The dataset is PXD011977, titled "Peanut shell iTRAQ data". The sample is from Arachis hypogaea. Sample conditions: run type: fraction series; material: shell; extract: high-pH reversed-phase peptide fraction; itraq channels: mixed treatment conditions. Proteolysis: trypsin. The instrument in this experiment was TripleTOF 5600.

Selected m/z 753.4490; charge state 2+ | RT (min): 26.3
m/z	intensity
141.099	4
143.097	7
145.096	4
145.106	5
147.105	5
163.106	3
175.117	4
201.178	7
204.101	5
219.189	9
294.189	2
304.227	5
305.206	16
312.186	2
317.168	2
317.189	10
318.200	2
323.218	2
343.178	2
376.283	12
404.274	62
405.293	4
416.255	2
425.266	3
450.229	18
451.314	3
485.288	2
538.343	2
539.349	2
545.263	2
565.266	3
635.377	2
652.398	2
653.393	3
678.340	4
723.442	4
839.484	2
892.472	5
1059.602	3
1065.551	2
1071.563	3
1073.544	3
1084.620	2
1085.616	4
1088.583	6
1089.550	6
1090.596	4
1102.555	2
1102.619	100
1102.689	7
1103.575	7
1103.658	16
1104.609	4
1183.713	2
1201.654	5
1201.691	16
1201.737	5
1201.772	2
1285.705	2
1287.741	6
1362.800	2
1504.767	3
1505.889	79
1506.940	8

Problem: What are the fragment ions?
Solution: 175.117: y1 +R, 450.229: y4 +TSS, 565.266: y5 +D, 678.340: y6 +I, 892.472: y8 +TI, 1102.619: y10 +PI, 404.274: b1 +[iTRAQ8plex]-V, 1084.620: y10-H2O, 376.283: a1, 1505.889: precursor

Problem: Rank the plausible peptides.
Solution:
  [iTRAQ8plex]-VPITIIDTSSR | 0.99

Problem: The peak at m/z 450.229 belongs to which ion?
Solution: The signal at m/z 450.229 is annotated y4: the last 4 residues (TSSR), charge 1+.